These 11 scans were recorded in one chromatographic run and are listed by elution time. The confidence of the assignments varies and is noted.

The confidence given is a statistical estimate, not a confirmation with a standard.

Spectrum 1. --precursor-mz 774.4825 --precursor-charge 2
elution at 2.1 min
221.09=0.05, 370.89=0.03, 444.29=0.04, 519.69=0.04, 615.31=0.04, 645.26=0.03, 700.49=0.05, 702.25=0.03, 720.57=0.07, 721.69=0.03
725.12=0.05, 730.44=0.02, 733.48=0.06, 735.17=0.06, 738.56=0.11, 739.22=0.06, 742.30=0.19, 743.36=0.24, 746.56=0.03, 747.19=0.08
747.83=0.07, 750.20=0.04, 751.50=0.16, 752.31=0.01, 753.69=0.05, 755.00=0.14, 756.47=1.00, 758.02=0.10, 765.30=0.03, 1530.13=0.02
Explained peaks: none made
Candidate: no peptide assigned
Precursor neutral mass: 1546.950 Da

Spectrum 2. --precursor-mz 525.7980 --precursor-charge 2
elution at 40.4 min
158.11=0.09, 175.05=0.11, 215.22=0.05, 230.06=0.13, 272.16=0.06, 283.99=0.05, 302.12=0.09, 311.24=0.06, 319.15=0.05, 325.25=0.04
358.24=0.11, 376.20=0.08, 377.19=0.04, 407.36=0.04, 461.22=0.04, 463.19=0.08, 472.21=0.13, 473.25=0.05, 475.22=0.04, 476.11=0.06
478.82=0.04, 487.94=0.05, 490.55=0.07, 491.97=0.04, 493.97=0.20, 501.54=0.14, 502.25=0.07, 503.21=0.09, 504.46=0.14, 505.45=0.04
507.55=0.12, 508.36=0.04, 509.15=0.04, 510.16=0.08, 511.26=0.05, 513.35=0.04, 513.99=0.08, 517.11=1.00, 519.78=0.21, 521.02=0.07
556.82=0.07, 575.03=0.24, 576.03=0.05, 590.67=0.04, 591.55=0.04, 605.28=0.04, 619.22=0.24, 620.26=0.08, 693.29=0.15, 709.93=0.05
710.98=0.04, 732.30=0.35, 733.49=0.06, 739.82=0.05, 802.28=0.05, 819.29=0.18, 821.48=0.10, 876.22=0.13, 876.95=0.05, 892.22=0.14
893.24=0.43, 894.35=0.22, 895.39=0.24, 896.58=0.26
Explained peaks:
- 175.05: y1 +R
- 319.15: y3 +SG
- 693.29: y6 +NFL
- 358.24: b1 +[TMT6plex]-Q
- 472.21: b2 +N
- 619.22: b3 +F
- 732.30: b4 +L
- 819.29: b5 +S
- 302.12: y3-NH3
- 802.28: b5-NH3
- 517.11: p-H2O(2+)
- 473.25: b2 13C
- 620.26: b3 13C
- 733.49: b4 13C
Candidate: [TMT6plex]-QNFLSGR (likely, 75%)
Precursor neutral mass: 1049.581 Da

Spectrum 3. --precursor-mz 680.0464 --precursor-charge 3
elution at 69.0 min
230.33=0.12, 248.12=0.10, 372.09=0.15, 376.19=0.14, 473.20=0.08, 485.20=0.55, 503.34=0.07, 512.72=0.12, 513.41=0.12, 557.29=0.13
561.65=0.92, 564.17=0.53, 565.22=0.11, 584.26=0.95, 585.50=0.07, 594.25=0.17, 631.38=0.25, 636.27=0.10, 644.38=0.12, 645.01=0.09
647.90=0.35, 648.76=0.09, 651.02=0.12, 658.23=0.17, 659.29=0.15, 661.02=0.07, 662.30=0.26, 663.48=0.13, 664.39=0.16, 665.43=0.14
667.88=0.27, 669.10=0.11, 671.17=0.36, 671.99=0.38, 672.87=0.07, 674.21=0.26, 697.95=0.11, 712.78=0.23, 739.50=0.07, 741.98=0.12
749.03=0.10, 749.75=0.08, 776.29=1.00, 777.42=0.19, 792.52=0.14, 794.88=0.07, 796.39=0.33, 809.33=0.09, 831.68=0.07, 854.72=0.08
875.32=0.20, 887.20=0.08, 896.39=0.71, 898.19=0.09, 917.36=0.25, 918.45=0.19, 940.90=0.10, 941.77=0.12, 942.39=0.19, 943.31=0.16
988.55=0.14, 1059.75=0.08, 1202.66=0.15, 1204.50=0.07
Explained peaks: none made
Candidate: no peptide assigned
Precursor neutral mass: 2037.117 Da

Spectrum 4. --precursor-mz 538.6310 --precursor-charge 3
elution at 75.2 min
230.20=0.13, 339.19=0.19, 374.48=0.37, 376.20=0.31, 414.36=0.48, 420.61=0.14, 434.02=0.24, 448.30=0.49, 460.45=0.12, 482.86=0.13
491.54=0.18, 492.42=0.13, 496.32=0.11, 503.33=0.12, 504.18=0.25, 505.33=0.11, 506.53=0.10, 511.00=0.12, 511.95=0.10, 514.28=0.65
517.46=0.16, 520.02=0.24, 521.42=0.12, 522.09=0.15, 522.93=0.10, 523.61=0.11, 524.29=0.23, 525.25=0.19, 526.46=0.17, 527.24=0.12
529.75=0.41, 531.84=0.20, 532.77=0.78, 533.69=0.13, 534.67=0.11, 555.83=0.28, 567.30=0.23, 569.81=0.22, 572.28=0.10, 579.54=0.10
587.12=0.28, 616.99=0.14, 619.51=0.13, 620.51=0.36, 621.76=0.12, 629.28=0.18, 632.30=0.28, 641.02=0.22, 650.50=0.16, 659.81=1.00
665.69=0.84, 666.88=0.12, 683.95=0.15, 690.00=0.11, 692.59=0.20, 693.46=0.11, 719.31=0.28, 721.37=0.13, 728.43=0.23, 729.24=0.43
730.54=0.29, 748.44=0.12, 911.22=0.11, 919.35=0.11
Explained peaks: none made
Candidate: no reliable match
Precursor neutral mass: 1612.871 Da

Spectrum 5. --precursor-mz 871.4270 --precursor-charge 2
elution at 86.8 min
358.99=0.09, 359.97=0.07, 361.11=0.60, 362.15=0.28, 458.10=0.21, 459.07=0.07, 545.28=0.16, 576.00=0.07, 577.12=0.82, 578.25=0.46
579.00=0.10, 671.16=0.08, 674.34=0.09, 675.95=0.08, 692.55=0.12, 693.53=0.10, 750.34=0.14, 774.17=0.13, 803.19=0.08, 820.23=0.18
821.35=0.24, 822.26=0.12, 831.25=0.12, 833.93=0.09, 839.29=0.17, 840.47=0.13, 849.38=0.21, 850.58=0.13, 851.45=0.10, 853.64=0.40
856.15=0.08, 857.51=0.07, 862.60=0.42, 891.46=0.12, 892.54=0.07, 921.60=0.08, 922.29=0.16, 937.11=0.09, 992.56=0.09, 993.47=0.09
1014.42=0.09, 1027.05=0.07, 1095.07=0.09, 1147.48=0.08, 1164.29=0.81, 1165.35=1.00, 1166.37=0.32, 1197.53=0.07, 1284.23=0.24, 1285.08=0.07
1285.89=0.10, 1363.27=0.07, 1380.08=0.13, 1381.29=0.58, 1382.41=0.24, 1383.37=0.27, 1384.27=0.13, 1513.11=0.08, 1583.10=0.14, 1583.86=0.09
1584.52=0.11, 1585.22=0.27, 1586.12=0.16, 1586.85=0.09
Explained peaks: none made
Candidate: no reliable match
Precursor neutral mass: 1740.839 Da

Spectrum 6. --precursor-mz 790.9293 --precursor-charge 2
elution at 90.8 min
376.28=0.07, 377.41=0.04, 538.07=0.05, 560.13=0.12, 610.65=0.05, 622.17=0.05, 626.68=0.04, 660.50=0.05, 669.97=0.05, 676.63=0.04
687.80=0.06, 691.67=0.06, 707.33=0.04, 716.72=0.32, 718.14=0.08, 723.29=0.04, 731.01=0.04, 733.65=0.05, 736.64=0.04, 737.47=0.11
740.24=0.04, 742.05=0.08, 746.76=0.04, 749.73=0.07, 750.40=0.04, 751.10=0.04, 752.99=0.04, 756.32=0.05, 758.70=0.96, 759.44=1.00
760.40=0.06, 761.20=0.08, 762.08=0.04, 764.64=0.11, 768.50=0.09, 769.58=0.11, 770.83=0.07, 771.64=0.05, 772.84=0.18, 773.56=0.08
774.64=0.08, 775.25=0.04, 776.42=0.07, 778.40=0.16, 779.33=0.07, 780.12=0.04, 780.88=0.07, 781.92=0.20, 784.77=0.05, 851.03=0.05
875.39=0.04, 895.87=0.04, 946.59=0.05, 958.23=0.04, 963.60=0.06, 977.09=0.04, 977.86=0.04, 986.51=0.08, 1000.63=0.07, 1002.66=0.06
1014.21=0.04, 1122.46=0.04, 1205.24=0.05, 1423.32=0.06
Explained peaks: none made
Candidate: unassigned
Precursor neutral mass: 1579.844 Da

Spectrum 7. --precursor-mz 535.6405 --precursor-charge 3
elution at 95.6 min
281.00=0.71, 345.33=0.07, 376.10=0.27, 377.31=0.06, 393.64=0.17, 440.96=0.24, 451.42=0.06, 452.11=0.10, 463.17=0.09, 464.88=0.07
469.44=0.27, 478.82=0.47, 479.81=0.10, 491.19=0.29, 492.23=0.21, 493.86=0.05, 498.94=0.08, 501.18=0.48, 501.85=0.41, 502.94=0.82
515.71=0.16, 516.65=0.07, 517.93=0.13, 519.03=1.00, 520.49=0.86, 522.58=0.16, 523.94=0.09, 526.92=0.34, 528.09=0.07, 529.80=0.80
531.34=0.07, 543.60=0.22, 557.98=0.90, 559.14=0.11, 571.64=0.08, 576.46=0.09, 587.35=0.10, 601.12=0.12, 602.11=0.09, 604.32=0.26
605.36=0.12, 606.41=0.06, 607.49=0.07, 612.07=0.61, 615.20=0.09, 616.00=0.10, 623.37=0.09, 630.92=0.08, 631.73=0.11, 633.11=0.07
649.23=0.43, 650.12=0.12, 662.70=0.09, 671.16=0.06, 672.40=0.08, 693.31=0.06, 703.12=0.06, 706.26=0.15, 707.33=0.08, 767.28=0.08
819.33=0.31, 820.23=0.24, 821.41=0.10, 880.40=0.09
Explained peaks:
- 376.10: y1 +K[TMT6plex]
- 463.17: y2 +S
- 649.23: y4 +EG
- 393.64: y5(2+) +H
- 523.94: y7(2+) +FL
- 630.92: y9(2+) +LT
- 706.26: b4
- 819.33: b5 +L
- 478.82: b6(2+) +H
- 571.64: b8(2+) +EG
- 615.20: b9(2+) +S
- 531.34: a3
- 529.80: p-H2O(3+)
- 650.12: y4 13C
- 707.33: b4 13C
Candidate: [TMT6plex]-DLTFLHEGSK[TMT6plex] (very likely, 90%)
Mass error: +1.3 ppm
Backbone bonds with an ion: 7 of 9
Precursor neutral mass: 1603.900 Da

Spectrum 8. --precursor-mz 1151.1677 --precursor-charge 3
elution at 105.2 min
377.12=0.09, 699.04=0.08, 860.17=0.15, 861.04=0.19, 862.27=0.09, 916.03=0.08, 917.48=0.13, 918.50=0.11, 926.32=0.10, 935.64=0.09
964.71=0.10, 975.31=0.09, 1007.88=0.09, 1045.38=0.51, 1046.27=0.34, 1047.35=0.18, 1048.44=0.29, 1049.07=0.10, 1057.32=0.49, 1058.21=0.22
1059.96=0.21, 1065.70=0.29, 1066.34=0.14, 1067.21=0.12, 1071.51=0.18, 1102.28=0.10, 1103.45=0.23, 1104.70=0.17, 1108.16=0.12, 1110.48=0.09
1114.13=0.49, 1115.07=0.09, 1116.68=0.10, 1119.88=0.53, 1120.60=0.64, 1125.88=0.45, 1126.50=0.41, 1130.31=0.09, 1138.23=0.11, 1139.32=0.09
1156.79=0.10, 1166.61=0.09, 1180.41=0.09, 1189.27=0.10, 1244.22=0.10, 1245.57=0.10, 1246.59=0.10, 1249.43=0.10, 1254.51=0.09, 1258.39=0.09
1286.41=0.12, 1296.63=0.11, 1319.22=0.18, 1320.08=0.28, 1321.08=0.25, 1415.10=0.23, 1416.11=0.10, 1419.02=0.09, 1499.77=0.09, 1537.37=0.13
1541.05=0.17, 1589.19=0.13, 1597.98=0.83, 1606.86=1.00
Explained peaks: none made
Candidate: no peptide assigned
Precursor neutral mass: 3450.481 Da

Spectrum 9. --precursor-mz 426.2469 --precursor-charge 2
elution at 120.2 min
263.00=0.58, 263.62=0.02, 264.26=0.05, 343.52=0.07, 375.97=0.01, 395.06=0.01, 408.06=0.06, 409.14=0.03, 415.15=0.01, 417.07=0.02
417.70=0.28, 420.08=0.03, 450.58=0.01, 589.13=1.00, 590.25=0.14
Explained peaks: none made
Candidate: none found
Precursor neutral mass: 850.479 Da

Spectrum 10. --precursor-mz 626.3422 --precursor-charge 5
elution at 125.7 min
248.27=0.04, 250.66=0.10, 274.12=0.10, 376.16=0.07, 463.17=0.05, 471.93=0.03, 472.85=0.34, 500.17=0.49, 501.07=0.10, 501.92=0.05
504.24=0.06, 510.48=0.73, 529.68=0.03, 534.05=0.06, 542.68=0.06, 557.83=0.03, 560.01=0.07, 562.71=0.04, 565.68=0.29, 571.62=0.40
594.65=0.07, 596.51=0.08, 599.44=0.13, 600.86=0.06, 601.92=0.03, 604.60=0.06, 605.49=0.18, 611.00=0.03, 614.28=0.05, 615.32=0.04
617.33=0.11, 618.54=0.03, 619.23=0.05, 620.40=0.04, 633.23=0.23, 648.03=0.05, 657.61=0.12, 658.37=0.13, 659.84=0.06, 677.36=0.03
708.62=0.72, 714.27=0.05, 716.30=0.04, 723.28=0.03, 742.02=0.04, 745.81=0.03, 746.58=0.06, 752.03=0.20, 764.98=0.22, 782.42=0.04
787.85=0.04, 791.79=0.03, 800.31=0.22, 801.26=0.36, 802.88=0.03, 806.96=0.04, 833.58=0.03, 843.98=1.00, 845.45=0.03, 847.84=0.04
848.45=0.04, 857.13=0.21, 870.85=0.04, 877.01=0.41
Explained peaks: none made
Candidate: no peptide assigned
Precursor neutral mass: 3126.675 Da

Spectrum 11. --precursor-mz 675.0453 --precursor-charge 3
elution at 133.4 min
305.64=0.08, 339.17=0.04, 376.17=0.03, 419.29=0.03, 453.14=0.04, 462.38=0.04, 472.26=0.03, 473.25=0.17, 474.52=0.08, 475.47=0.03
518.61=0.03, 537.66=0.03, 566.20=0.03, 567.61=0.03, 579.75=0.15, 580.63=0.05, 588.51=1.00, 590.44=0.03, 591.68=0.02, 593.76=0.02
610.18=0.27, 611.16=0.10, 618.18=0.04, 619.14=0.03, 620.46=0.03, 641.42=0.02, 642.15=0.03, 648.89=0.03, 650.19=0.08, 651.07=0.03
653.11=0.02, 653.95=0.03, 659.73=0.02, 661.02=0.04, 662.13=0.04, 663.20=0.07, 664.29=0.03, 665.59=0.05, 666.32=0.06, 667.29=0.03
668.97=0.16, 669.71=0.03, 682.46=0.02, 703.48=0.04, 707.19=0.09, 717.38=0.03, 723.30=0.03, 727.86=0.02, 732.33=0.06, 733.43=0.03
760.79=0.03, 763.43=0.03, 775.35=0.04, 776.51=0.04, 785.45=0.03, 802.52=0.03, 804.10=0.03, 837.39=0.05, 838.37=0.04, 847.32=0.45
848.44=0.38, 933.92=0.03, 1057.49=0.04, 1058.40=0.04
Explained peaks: none made
Candidate: unassigned
Precursor neutral mass: 2022.114 Da

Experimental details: The study covers Homo sapiens and Mus musculus. The study asks how loss or mutation of the proteasome shuttle UBQLN2, linked to familial ALS/FTD, changes the proteome of mouse neural tissue. This dataset is one TMT10-plex of hippocampus from Ubqln2 knockout and wild-type littermate male mice. It was split into 12 high-pH reversed-phase fractions, each analysed by SPS-MS3. Urea lysis, reduction/alkylation, methanol-chloroform precipitation, LysC/trypsin digestion, TMT10-plex labelling, basic-pH reversed-phase fractionation (12 fractions), nanoLC C18 with SPS-MS3 on an Orbitrap Fusion. The peptides come from proteins digested with trypsin. The method of fragmentation was CID. Fragment m/z values are accurate only to about 0.5.